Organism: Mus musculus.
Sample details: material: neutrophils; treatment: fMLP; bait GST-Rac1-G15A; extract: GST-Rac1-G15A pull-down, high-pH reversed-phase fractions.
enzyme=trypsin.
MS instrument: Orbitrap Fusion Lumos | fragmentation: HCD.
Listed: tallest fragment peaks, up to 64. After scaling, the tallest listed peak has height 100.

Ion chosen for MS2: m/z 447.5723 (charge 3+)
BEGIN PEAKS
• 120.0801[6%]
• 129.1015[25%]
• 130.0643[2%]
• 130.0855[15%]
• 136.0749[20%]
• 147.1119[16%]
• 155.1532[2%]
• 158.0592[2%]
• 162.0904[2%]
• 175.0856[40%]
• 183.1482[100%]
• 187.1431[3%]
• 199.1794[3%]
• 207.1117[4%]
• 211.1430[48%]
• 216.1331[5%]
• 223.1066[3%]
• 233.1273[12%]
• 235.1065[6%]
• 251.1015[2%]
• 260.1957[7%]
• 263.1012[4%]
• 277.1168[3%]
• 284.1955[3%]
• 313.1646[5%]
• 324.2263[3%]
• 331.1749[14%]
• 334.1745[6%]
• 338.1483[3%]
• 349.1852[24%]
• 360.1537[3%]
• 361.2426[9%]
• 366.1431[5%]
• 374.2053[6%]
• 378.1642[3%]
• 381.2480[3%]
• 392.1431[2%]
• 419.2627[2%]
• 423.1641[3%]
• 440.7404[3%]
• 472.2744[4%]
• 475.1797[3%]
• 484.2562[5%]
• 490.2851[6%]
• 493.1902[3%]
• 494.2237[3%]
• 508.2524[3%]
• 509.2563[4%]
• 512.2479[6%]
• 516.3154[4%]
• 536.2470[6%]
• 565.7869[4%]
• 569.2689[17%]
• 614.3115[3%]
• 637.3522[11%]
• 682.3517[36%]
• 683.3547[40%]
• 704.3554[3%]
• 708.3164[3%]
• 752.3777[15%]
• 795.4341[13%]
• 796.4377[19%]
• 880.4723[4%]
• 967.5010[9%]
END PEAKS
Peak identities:
| m/z | ion |
|---|---|
| 120.08 | imm(F) |
| 129.10 | y(1)-H2O |
| 130.09 | y(1)-NH3 |
| 136.07 | imm(Y) |
| 147.11 | y(1) |
| 183.15 | a(2) |
| 207.11 | int(AY-CO) |
| 211.14 | b(2) |
| 216.13 | int(SK) |
| 223.11 | int(YS-CO) |
| 235.11 | int(AY) |
| 251.10 | int(YS) |
| 260.20 | y(2) |
| 263.10 | int(DF) |
| 277.12 | int(FE) |
| 360.15 | int(FET-H2O) |
| 361.24 | y(3) |
| 374.21 | b(3) |
| 378.16 | int(FET) |
| 392.14 | int(DFE) |
| 440.74 | y(7)(2+) |
| 472.27 | y(4)-H2O |
| 484.26 | y(8)(2+) |
| 490.29 | y(4) |
| 493.19 | int(DFET) |
| 494.22 | int(YSKD) |
| 565.79 | y(9)(2+) |
| 637.35 | y(5) |
| 704.36 | b(6) |
| 752.38 | y(6) |
| 880.47 | y(7) |
| 967.50 | y(8) |
Possible sequences:
#1 (+26)-IAYSKDFETLK (65%)
Precursor neutral mass: 1339.695 Da